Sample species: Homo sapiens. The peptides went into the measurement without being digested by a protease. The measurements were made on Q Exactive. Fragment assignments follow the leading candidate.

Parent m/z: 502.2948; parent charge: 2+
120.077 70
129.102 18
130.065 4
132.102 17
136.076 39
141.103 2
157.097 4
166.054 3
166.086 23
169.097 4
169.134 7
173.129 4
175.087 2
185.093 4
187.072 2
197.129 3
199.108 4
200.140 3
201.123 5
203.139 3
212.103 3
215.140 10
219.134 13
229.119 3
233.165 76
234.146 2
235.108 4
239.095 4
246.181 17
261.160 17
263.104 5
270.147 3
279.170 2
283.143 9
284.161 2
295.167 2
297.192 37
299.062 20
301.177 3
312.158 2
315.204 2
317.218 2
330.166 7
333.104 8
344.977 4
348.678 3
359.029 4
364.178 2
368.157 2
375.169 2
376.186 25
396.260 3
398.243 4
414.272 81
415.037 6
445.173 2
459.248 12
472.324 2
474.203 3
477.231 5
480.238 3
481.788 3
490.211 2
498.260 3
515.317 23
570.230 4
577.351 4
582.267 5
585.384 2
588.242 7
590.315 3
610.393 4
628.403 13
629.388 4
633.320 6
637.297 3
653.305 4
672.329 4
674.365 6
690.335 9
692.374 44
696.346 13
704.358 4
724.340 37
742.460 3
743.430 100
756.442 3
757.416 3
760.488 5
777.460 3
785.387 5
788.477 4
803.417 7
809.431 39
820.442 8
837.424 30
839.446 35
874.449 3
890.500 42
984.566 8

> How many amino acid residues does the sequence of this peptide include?
9 residues.

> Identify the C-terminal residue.
Valine, written V.

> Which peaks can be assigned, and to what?
  233.165 a2
  246.181 y2
  261.160 b2
  270.147 internal TPA
  297.192 internal PAK
  312.158 internal DLT-H2O
  317.218 y3
  330.166 internal DLT
  376.186 b3
  396.260 y4-H2O
  398.243 internal TPAK
  414.272 y4
  477.231 internal FDLT
  515.317 y5
  590.315 b5
  610.393 y6-H2O
  628.403 y6
  743.430 y7
  890.500 y8

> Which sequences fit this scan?
LFDLTPAKV [very strong, 99%]